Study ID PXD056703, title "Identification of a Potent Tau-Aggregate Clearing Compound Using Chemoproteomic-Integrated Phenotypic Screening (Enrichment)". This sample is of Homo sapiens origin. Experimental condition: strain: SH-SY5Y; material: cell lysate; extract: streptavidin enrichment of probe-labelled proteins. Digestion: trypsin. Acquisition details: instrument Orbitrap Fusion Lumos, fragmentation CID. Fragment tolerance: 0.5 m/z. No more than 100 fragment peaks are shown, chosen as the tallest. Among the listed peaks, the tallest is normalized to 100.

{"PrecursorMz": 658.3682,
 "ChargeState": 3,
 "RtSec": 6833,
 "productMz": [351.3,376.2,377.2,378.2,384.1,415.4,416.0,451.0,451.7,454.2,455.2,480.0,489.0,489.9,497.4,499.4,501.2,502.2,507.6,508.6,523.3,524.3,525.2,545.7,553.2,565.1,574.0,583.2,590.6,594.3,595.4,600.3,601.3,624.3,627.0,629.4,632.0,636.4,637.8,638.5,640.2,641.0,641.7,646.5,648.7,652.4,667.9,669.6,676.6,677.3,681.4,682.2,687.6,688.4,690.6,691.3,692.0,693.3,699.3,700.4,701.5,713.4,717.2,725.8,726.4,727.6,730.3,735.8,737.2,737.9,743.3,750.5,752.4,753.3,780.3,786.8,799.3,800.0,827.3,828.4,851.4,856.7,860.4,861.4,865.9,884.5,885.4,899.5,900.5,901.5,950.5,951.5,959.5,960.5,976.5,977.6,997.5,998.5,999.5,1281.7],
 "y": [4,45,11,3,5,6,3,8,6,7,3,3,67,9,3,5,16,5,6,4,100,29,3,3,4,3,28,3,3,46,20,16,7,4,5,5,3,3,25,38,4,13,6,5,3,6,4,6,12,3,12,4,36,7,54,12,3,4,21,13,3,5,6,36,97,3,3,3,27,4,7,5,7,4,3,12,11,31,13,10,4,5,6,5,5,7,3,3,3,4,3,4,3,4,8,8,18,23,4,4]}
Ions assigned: 523.3 -> y2, 489.0 -> y7(2+), 690.6 -> b14(2+), 594.3 -> y3, 376.2 -> y1, 725.8 -> b15(2+), 687.6 -> y11(2+), 524.3 -> y2 iso1, 574.0 -> y9(2+), 737.2 -> y12(2+), 637.8 -> y10(2+), 699.3 -> b7, 595.4 -> y3 iso1, 997.5 -> b10, 501.2 -> b5, 600.3 -> b6, 827.3 -> b8, 641.0 -> b13(2+), 681.4 -> b14-H2O(2+) or b7-H2O, 786.8 -> y13(2+), 377.2 -> y1 iso1, 799.3 -> b16(2+), 976.5 -> y7, 601.3 -> b6 iso1, 884.5 -> b9, 384.1 -> b4-H2O, 502.2 -> b5 iso1, 693.3 -> y4, 959.5 -> y7-NH3, 583.2 -> b6-NH3, 885.4 -> b9 iso1
Match: DQSAVVVQGLPEGVAFK[TMT6plex], very strong
Mods: a TMT 6/10/11-plex tag on K17
Theoretical neutral mass: 1972.0832 Da
Bond coverage: 11 of 16
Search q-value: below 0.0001
From protein: General transcription factor II-I (GTF2I, P78347)
Residues: 144-160
Protein's organism: Homo sapiens
Precursor neutral mass: 1972.083 Da
Stretches of unproven order: D1-A4, P11-G13